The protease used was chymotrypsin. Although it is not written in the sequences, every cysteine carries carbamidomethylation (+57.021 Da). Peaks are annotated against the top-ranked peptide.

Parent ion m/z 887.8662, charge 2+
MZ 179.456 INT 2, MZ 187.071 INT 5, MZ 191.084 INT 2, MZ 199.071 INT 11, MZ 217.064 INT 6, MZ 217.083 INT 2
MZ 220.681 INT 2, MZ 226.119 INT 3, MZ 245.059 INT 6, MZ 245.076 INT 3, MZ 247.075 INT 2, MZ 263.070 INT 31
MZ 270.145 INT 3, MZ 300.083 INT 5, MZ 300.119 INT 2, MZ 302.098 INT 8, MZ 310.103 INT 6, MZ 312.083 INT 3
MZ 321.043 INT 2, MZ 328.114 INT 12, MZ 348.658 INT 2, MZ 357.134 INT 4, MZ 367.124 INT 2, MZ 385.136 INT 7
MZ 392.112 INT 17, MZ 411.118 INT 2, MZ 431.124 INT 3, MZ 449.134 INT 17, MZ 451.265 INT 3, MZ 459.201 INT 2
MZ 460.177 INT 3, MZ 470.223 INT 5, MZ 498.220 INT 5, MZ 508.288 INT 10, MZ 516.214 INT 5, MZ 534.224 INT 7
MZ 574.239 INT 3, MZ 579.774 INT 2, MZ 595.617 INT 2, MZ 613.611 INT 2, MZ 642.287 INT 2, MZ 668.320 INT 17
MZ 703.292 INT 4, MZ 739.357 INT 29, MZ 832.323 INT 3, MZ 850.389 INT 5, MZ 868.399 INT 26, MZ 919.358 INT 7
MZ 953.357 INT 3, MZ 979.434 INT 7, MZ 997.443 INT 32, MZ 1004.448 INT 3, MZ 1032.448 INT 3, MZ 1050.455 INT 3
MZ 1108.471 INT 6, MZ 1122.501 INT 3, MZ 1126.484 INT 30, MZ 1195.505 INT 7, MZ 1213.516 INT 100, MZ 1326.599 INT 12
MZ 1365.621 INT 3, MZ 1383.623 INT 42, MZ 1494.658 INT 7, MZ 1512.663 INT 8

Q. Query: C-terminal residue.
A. Y, that is, tyrosine.

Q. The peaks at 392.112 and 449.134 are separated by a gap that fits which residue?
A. Between the peaks lies a gap of 57.022, matching glycine (G), for which the residue mass is 57.021.

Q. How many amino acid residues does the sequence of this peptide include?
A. Residue count: 15.

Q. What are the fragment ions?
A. 451.265 (y3) | 508.288 (y4) | 668.320 (y5) | 739.357 (y6) | 868.399 (y7) | 997.443 (y8) | 1126.484 (y9) | 1213.516 (y10) | 1326.599 (y11) | 1383.623 (y12) | 1512.663 (y13) | 263.070 (b2) | 392.112 (b3) | 449.134 (b4) | 850.389 (y7-H2O) | 979.434 (y8-H2O) | 1108.471 (y9-H2O) | 1195.505 (y10-H2O) | 1365.621 (y12-H2O) | 1494.658 (y13-H2O) | 199.071 (b2-CH4SO) | 245.059 (b2-H2O) | 328.114 (b3-CH4SO) | 385.136 (b4-CH4SO) | 431.124 (b4-H2O) | 498.220 (b5-CH4SO) | 187.071 (int EG) | 217.083 (int SE) | 245.076 (int DE) | 302.098 (int DEG)

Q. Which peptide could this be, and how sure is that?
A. M(+15.99)DEGLSEEEACGRIY
Estimated probability: 0.99